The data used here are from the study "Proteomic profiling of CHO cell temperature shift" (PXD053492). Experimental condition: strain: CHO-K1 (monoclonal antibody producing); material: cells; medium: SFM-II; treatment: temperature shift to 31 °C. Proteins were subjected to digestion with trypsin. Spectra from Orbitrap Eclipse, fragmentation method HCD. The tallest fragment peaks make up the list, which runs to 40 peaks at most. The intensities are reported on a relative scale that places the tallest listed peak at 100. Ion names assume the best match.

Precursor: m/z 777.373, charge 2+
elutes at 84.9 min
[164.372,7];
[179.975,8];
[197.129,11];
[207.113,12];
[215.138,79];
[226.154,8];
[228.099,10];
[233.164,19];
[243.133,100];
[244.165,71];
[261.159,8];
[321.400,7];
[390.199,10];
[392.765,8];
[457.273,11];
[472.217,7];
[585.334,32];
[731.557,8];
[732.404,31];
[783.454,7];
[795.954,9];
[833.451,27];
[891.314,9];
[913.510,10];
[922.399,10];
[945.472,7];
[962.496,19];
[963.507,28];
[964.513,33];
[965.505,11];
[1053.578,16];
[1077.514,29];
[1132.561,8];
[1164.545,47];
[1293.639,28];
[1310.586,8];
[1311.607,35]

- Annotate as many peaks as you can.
  y2: 244.165
y4: 457.273
y6: 585.334
y7: 732.404
y8: 833.451
y9: 962.496
y10: 1077.514
y11: 1164.545
y12: 1311.607
b2: 243.133
b3: 390.199
b12: 1310.586
y2-H2O: 226.154
y9-NH3: 945.472
a2: 215.138
int VP: 197.129

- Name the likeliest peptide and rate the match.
  LEFSDETFGANVPK 0.99

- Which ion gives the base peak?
  Ion: b2. m/z: 243.133. Corresponds to the first 2 residues (LE), charge 1+.